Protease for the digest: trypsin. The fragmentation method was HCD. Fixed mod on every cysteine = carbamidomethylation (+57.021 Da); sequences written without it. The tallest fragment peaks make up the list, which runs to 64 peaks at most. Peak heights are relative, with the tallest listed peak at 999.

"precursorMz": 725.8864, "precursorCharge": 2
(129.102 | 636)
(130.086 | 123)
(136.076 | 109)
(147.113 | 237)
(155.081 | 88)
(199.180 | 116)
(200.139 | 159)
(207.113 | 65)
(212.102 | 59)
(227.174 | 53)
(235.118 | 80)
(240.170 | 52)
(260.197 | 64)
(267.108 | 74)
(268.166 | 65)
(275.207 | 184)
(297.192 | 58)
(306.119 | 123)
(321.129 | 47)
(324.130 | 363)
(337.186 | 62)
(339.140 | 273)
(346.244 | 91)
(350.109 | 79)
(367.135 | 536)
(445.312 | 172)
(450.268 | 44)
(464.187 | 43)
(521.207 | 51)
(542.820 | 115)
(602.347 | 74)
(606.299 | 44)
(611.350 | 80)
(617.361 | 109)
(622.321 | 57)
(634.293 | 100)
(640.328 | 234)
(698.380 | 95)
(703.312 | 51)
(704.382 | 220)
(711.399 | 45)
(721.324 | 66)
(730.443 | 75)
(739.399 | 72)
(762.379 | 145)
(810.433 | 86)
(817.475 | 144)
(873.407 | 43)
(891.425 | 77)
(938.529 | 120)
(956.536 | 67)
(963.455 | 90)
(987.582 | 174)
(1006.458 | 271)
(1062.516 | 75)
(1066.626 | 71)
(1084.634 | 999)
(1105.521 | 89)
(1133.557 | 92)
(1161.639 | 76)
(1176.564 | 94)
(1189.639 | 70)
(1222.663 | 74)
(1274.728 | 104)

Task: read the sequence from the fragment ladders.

From precursor m/z 725.8864 and charge 2+, the neutral mass comes to 1449.758 Da.

y ions: C-terminus first, starting mass water plus a proton (19.018):
y1 147.113: +128.095 = K
y2 275.207: +128.094 = K
y3 346.244: +71.037 = A
y4 445.312: +99.068 = V
y6 617.361: +172.049 = a gap consistent with D + G
y7 730.443: +113.082 = L/I
y8 817.475: +87.032 = S
y10 987.582: +170.107 = a gap consistent with A + V, or G + L/I
y11 1084.634: +97.052 = P
The whole peptide (MH+) lies 366.13 above the last y ion, matching a gap of unknown composition

For the b series, read from the N-terminus and start from a proton (1.007):
b? 367.135: +366.128 = a gap of unknown composition
b? 464.187: +97.052 = P
b? 521.207: +57.020 = G
b? 634.293: +113.086 = L/I
b? 721.324: +87.031 = S
b? 891.425: +170.101 = a gap consistent with A + V, or G + L/I
b? 1006.458: +115.033 = D
b? 1105.521: +99.063 = V
b? 1176.564: +71.043 = A
Last b -> MH+ - H2O (whole peptide): 256.19 = tentatively K + K

Given the precursor mass, the b ion at 891.425 and the y ion at 617.361 break bonds that are 57.01 apart: G

Sequence with mass gaps: (366.128 Da)PGLSLGDVAKK. Each L may be isoleucine.

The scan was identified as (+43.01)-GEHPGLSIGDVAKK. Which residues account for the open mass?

366.128 = (+43.01)-GEH (calculated 366.129)
Peptide mass: 1449.758 Da (calculated).

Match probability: 99%
Fragment ions:
ion	m/z
y1	147.113
y2	275.207
y3	346.244
y4	445.312
y6	617.361
y7	730.443
y8	817.475
y10	987.582
y11	1084.634
y11^2	542.820
y12^2	611.350
b3	367.135
b4	464.187
b5	521.207
b6	634.293
b7	721.324
b9	891.425
b10	1006.458
b11	1105.521
b12	1176.564
y1-H2O	129.102
y1-NH3	130.086
y11-H2O	1066.626
y12-H2O^2	602.347
b7-H2O	703.312
a3	339.140
a6	606.299
int(PG)	155.081
int(AK)	200.139
int(HP)	235.118
int(EH)	267.108
int(PGL)	268.166